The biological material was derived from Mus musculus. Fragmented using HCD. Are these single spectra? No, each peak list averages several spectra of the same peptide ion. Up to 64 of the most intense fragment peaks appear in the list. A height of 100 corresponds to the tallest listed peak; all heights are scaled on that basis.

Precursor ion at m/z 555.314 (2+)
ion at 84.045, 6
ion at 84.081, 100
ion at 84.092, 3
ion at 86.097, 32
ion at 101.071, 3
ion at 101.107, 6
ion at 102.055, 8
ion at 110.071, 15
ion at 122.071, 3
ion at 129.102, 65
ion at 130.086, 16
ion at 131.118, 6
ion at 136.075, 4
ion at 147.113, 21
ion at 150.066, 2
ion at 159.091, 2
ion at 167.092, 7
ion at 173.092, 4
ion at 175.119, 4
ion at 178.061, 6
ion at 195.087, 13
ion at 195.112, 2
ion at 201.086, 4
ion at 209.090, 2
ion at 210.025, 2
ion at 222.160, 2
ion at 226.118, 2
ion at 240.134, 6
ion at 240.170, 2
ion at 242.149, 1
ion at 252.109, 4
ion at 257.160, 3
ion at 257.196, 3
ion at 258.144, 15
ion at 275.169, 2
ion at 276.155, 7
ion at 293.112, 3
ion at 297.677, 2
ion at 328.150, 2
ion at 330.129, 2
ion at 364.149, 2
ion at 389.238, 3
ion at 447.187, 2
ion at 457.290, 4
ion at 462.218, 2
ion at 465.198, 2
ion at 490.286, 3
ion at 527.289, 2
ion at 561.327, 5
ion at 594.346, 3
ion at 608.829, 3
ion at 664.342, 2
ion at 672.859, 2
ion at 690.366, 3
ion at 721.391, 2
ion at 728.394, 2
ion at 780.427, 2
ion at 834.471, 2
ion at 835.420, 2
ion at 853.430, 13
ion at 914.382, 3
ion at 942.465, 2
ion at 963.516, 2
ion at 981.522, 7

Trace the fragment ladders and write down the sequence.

A precursor at m/z 555.314 with charge 2+ means a neutral mass of 1108.613 Da.

y ions in order from the C-terminus, measured from water plus a proton (19.018):
y1 147.113: +128.095 = K
y2 276.155: +129.042 = E
y3 389.238: +113.083 = L/I
y4 490.286: +101.048 = T
y5 561.327: +71.041 = A
y6 690.366: +129.039 = E
y7 853.430: +163.064 = Y
y8 981.522: +128.092 = K
MH+ - last y ion: 128.10 = K

For the b series, read from the N-terminus and start from a proton (1.007):
b2 257.196: +256.189 = perhaps K + K
b? 721.391: +464.195 = residues not identified by this step
b? 834.471: +113.080 = L/I
b? 963.516: +129.045 = E
Last b -> MH+ - H2O (whole peptide): 128.09 = K

The peptide comes out as KKYEATLEK, calculated mass 1108.613 Da. The masses do not tell L from I, so that choice is not read from the ladders.

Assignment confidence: almost certain
Peak assignments:
147.113 y1
276.155 y2
389.238 y3
490.286 y4
561.327 y5
690.366 y6
853.430 y7
981.522 y8
257.196 b2
721.391 b6
834.471 b7
963.516 b8
129.102 y1-H2O
130.086 y1-NH3
258.144 y2-H2O
835.420 y7-H2O
240.170 b2-NH3
101.107 a1
364.149 internal-YEA
465.198 internal-YEAT
84.045 imm. E-H2O
84.081 imm. K-NH3
86.097 imm. L/I
102.055 imm. E
136.075 imm. Y